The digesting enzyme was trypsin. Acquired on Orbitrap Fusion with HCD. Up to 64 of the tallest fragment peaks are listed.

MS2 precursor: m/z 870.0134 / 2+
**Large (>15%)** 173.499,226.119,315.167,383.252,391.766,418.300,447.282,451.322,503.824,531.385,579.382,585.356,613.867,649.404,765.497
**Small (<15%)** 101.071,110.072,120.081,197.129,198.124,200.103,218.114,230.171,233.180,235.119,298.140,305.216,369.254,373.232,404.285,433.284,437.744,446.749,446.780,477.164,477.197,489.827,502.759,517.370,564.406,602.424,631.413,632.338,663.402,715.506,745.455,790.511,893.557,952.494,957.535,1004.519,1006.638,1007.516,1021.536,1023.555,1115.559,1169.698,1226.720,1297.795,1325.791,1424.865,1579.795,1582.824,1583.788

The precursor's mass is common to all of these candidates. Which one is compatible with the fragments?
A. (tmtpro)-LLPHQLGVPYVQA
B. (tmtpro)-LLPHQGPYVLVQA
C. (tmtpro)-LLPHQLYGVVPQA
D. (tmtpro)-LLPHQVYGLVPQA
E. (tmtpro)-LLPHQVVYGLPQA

Choice C, (tmtpro)-LLPHQLYGVVPQA. Matching the b and y ions to the spectrum gives 7 for A, 5 for B, 15 for C, 9 for D and 7 for E.

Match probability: 0.99
Explained peaks: imm. Q (101.071); imm. H (110.072); y2-H2O (200.103); y2 (218.114); y3-NH3 (298.140); cleaved tag (305.216); y3 (315.167); b1 (418.300); b6++ (503.824); b2 (531.385); b7++ (585.356); b8++ (613.867); b9++ (663.402); b4 (765.497); b5 (893.557); b6 (1006.638); b7 (1169.698); b8 (1226.720); a9 (1297.795); b9 (1325.791); b10 (1424.865)